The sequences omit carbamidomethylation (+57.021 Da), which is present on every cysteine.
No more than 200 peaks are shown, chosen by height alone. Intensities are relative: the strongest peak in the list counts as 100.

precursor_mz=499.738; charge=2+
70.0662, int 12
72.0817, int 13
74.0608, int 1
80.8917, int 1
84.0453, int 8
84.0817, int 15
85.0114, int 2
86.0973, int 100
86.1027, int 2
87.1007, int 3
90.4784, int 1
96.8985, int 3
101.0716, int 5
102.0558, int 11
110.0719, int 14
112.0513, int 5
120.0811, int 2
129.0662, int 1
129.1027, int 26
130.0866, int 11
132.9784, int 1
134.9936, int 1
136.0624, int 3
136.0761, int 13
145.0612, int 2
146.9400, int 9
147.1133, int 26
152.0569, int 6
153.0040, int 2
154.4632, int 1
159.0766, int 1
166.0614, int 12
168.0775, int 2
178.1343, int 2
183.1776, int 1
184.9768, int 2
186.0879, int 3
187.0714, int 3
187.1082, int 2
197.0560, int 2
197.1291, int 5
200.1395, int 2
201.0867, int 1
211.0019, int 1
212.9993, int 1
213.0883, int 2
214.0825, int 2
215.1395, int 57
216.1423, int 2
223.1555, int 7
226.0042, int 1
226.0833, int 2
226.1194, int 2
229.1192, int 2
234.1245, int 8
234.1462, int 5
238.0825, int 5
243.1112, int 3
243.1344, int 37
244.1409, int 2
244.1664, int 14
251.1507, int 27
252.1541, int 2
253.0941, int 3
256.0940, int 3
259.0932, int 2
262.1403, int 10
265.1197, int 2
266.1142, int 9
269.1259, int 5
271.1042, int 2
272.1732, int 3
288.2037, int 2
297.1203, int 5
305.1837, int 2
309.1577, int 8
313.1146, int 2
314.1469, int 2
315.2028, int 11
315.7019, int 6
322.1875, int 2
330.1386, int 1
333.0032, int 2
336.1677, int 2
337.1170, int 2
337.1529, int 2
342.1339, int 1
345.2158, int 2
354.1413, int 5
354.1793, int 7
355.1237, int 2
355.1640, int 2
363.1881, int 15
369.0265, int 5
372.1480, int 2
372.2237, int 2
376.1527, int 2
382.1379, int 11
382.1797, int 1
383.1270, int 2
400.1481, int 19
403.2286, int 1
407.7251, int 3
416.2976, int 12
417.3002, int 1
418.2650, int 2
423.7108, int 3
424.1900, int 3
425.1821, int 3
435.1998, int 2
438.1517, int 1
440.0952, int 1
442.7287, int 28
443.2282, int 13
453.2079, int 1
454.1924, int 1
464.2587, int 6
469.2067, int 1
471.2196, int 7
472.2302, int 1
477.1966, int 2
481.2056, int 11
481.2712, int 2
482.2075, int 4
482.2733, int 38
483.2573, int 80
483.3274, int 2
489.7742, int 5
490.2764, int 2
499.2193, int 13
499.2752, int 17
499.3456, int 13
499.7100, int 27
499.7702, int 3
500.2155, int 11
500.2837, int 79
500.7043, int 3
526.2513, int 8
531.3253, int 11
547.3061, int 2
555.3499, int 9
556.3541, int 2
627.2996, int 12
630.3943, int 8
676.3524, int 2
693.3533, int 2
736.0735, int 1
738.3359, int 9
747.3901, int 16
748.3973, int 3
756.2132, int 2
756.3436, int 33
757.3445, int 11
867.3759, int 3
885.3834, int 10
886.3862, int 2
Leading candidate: LEETYTN(+0.98)K
Probability: 0.99
Elemental formula: C43H67N9O18
Calculated monoisotopic mass: 997.4604 Da
Share of listed intensity explained: 34%
Bond coverage: 7 of 7
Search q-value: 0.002
Protein: Hydroxymethylglutaryl-CoA synthase, mitochondrial (Hmgcs2, P54869)
Protein's organism: Mus musculus
Order not fixed by the main ion series: none
Fragment ions: 147.11 (y1); 262.14 (y2); 363.19 (y3); 526.25 (y4); 627.30 (y5); 756.34 (y6); 885.38 (y7); 243.13 (b2); 129.10 (y1-H2O); 130.09 (y1-NH3); 738.34 (y6-H2O); 867.38 (y7-H2O); 215.14 (a2); 74.06 (T immonium); 84.05 (E-H2O immonium); 84.08 (K-NH3 immonium); 86.10 (L/I immonium); 102.06 (E immonium); 136.08 (Y immonium); 87.10 (L/I immonium 13C); 216.14 (a2 13C); 757.34 (y6 13C); 886.39 (y7 13C)

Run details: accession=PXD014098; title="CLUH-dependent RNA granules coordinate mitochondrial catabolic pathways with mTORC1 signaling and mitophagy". The biological material was derived from Mus musculus. Experimental condition: material: primary hepatocytes; genotype: liver-specific Cluh knockout. The proteins were cleaved with trypsin. MS/MS on Q Exactive, fragmentation by HCD.